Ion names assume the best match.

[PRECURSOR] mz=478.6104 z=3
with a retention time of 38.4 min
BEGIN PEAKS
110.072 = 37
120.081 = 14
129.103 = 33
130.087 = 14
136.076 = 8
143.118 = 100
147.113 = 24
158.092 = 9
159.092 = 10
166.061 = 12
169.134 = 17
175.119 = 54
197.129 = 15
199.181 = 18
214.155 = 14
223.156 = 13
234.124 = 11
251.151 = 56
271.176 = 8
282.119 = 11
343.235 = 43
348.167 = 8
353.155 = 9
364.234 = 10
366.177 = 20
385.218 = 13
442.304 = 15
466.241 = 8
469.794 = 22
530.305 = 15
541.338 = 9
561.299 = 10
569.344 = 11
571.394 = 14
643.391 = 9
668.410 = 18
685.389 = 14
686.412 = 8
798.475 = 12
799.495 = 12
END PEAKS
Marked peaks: {"147.11": "y1+", "343.24": "y3+", "442.30": "y4+", "685.39": "y7+", "798.48": "y8+", "129.10": "y1-H2O+", "130.09": "y1-NH3+", "143.12": "a1+", "214.16": "a2+", "282.12": "internal SGH", "353.16": "internal ASGH", "364.23": "internal HLL", "110.07": "imm. H"}
What it could be:
* [Carbamidomethyl]-IASGHLLGADVPVK: 0.30
* anything else: 0.70

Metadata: The biological material was derived from Streptomyces peucetius subsp. caesius. Protein cleavage by trypsin. The measurements used Q Exactive HF as the mass spectrometer and HCD for fragmentation.